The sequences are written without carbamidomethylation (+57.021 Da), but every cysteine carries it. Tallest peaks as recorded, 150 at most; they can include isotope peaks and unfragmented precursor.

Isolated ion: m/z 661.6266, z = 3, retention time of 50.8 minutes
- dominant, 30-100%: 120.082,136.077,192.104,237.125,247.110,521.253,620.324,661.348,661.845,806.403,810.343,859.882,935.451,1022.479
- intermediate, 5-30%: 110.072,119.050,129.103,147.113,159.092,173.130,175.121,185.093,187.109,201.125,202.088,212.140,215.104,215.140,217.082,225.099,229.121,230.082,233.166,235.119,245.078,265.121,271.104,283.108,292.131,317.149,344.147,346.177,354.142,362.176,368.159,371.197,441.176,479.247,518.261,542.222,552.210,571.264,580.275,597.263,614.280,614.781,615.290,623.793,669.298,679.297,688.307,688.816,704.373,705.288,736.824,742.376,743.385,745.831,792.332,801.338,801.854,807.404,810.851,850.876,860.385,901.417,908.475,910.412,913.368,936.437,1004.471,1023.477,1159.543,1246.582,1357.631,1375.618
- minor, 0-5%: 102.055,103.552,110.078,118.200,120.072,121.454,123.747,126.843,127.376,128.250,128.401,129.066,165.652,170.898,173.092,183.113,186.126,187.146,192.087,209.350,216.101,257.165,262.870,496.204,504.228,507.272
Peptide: YTVQ(deam)DESHSEWVSCVR
Confidence in the match: secure, 99%
Not ruled out: none found
Elemental formula: C84H123N23O31S; Mass error: +5.2 ppm; Intensity explained: 60%; Cleavages seen: 13 of 15; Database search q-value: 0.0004; Protein match: Small ribosomal subunit protein RACK1 (RACK1, P63244); Residues: 140-155; Organism: Homo sapiens; Order not fixed by the main ion series: S13-V15
Peak identities:
y1 175.121
y4 521.253
y5 620.324
y6 806.403
y7 935.451
y8 1022.479
y9 1159.543
y9(2+) 580.275
y10 1246.582
y10(2+) 623.793
y11 1375.618
y11(2+) 688.307
y12(2+) 745.831
y13(2+) 810.343
y14(2+) 859.882
y15(2+) 910.412
b2 265.121
y2-NH3 257.165
y4-NH3 504.228
y8-H2O 1004.471
y9-H2O(2+) 571.264
y11-H2O 1357.631
y11-H2O(2+) 679.297
y12-H2O(2+) 736.824
y13-H2O(2+) 801.338
y14-H2O(2+) 850.876
y15-H2O(2+) 901.417
b2-H2O 247.110
b3-H2O 346.177
a2 237.125
int TV-CO 173.130
int TV-H2O 183.113
int VS 187.109
int TV 201.125
int ES 217.082
int SH 225.099
int VQ(deam) 229.121
int Q(deam)D 245.078
int VQ(deam)D 344.147
int ESH 354.142
int ESHS 441.176
E immonium 102.055
H immonium 110.072
Y immonium 136.077
W immonium 159.092
y6 M+1 807.404
y13(2+) M+1 810.851
y14(2+) M+1 860.385
y8 M+1 1023.477

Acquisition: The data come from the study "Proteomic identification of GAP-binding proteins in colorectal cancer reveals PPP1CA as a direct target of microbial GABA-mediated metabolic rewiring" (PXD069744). The specimen is from Homo sapiens. RKO lysates incubated with GAP or DMSO (DARTS), SDS-PAGE, in-gel reduction, alkylation and trypsin digestion; nanoLC C18 30-min gradient, data-dependent MS/MS on Orbitrap, label-free. Conditions of this sample: strain: RKO; material: cell lysate; health: colorectal cancer; treatment: glyceraldehyde 3-phosphate. Digestion of the proteins employed trypsin. Instrument: Orbitrap Fusion Lumos (fragmentation by HCD).